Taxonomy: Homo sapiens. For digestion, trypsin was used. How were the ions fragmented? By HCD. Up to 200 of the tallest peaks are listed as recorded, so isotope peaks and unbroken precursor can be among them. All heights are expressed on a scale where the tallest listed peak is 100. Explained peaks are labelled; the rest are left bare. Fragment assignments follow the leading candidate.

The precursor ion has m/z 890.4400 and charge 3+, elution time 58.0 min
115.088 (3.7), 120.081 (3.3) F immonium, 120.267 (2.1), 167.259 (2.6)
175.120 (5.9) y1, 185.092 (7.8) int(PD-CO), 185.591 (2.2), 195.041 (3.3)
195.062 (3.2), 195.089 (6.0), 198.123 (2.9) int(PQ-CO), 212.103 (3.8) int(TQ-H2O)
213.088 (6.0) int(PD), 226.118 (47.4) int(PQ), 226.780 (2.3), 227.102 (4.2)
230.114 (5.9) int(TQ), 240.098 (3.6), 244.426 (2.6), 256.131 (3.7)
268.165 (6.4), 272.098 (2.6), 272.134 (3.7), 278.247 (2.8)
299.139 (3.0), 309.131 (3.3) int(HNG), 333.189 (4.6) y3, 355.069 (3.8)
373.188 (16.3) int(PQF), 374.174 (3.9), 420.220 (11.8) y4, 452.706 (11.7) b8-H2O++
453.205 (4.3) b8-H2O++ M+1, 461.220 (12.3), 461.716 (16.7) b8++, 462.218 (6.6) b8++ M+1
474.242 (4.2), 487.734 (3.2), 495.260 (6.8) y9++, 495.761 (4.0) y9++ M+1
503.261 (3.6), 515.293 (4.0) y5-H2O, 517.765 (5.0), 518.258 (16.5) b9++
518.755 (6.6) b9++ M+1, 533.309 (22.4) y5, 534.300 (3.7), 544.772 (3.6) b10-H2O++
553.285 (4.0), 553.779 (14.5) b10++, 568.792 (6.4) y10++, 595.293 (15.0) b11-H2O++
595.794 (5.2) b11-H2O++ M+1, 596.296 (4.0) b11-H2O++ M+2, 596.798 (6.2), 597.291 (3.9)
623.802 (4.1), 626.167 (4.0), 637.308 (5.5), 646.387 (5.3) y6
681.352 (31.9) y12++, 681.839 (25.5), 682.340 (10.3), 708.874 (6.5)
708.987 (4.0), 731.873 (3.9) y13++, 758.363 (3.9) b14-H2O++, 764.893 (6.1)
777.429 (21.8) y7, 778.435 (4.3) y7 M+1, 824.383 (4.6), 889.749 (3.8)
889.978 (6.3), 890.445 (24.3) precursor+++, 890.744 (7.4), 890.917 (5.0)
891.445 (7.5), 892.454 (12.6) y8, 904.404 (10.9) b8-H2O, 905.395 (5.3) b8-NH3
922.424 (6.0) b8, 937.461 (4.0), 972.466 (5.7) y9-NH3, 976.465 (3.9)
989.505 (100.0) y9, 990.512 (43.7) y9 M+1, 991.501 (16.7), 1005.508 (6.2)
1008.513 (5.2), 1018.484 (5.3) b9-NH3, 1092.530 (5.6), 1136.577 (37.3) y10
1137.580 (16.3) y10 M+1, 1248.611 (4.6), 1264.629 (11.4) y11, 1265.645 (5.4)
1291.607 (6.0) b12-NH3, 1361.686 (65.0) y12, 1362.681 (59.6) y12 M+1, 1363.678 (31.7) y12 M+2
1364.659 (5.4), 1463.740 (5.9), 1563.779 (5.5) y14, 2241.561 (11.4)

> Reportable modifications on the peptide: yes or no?
Yes. What should be reported: acetylation on the N-terminus.

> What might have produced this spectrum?
[Acetyl]-GHNGWVTQIATTPQFPDMILSASR
Est. probability: 99%

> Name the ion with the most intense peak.
m/z 989.505 represents y9, namely the last 9 residues (PDMILSASR), charge 1+.